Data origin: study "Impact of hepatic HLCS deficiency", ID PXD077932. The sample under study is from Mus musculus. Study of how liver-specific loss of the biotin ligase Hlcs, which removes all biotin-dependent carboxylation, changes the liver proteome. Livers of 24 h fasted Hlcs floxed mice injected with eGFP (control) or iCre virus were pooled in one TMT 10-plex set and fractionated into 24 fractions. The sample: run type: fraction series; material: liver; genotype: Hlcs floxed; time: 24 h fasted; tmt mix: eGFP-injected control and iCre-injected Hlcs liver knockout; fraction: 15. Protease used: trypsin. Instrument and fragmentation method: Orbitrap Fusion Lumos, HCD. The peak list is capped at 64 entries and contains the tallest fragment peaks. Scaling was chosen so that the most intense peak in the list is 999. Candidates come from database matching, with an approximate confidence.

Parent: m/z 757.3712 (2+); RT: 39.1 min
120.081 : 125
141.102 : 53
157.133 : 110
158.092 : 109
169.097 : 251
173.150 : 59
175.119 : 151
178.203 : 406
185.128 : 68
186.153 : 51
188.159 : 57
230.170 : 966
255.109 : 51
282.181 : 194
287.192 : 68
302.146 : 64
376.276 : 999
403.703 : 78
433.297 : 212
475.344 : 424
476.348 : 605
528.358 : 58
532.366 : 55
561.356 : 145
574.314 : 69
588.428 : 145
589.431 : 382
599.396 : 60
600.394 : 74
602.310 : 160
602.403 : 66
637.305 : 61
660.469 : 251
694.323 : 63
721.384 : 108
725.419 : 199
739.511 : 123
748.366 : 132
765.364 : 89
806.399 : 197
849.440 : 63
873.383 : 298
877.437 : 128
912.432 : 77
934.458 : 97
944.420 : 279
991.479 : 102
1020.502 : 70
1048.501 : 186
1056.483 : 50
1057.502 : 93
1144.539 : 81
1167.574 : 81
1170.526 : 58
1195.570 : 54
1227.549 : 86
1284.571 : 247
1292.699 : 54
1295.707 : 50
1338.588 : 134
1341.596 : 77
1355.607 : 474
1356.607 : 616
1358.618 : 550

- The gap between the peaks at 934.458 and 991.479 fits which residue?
  Difference 57.021, in line with glycine (G) (residue mass 57.021).

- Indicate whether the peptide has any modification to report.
  Yes, it carries a TMT 6/10/11-plex tag on the N-terminus.

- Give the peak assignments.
  175.119  y1 +R
637.305  y7
765.364  y9 +GA
912.432  y10 +F
1056.483  y12 +GS
1170.526  y14 +GG
1227.549  y15 +G
287.192  b1 +(tmt)-G
602.310  b6
806.399  b8 +FG
877.437  b9 +A
934.458  b10 +G
991.479  b11 +G
1048.501  b12 +G
1195.570  b13 +F
158.092  y1-NH3
302.146  y3-NH3
574.314  a6
849.440  a9
1020.502  a12
1167.574  a13
748.366  precursor-H2O++
120.081  imm(F)
230.170  whole tag

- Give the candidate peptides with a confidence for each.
  (tmt)-GGGGGSFGAGGGFGSR
Estimated probability: 0.99
Runners-up: none

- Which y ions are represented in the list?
  y1, y7, y9, y10, y12, y14 and y15.

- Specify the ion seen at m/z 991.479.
  It is b11 at m/z 991.479: the first 11 residues (GGGGGSFGAGG), charge 1+.